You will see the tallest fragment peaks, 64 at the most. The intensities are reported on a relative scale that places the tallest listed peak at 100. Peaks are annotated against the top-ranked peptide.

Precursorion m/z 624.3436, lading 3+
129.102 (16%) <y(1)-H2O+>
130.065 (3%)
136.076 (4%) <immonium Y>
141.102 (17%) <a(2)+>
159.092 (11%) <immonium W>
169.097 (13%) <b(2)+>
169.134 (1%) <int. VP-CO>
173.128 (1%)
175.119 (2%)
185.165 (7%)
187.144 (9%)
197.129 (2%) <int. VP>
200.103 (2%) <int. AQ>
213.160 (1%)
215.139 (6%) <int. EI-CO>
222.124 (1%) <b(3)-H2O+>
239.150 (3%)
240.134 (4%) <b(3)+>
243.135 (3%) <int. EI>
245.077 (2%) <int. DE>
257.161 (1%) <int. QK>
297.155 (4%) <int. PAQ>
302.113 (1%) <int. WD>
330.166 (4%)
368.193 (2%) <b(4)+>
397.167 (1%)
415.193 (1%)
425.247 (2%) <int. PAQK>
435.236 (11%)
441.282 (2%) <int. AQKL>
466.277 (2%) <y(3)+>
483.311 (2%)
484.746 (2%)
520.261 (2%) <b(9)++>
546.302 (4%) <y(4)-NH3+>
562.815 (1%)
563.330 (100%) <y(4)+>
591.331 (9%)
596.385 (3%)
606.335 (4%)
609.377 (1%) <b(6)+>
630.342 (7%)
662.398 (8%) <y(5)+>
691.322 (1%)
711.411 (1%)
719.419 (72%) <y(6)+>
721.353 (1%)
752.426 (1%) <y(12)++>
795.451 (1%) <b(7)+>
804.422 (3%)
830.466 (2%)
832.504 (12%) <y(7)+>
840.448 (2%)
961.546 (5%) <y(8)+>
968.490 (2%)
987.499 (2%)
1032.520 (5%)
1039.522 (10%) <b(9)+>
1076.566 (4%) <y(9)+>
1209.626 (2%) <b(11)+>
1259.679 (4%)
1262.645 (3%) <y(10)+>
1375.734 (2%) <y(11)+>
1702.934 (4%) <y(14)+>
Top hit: APAQKLWDEIGVPYRK (prob. 0.99)
Mods: none
Monoisotopic mass: 1870.0101 Da
Precursor error: -0.6 ppm
Intensity explained: 77%
Species: Nitrososphaera viennensis
Precursor neutral mass: 1870.009 Da
Residues the ladder does not order: A1-P2, Y14-K16

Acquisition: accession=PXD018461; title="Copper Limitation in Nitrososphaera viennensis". Sample: Nitrososphaera viennensis EN76. The study examines how the soil ammonia-oxidizing archaeon Nitrososphaera viennensis responds to copper limitation induced by the chelator TETA. Transcriptomics compared copper-limited and copper-replete cultures. Proteomics covered only two copper-limited cultures harvested on day 13, with no control proteomes. Proteins were cut into peptides with trypsin. Spectra were acquired on Q Exactive Plus. Note that fragments of known charge are reported as if singly charged.